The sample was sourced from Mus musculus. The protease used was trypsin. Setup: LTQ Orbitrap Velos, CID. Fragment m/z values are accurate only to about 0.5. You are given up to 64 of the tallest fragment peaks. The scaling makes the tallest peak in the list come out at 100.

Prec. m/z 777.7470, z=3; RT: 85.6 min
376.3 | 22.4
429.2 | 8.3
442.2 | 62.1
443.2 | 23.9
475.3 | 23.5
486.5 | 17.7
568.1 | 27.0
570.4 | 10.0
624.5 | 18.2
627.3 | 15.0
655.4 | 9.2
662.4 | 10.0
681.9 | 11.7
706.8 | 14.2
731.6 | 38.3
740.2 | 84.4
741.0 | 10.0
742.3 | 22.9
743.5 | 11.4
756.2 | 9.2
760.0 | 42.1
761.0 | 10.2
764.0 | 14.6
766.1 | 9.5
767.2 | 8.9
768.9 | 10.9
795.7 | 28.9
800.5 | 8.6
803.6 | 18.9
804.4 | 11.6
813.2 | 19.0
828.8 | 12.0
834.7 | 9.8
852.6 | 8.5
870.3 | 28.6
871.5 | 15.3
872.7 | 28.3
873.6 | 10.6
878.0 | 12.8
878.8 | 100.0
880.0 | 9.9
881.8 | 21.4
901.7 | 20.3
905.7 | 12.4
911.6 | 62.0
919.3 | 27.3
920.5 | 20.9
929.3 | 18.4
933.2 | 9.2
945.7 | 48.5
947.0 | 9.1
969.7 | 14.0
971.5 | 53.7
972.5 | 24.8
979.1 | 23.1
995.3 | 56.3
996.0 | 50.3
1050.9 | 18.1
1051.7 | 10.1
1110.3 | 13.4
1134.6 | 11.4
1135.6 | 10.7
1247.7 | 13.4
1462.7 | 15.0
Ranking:
1. (tmt)-SSSGNPLVYLDVGADGQPLGR (0.99)
Mods: a TMT 6/10/11-plex tag on the N-terminus
Explained intensity: 39%
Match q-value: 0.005
Specificity: one end was not made by the enzyme
Order taken from the database: S1-N5, P6-V8, P18-L19, G20-R21
Ions assigned: 376.3 a2; 442.2 y4; 443.2 y4+i; 570.4 y5; 624.5 b10(2+); 627.3 y6; 662.4 b5; 681.9 b11(2+); 731.6 b12(2+); 742.3 y7; 760.0 b13(2+); 795.7 b14(2+); 813.2 y8; 870.3 y9; 871.5 y9+i; 881.8 b16(2+); 945.7 b17(2+); 971.5 b8; 972.5 b8+i; 1050.9 b19(2+); 1134.6 b9; 1247.7 b10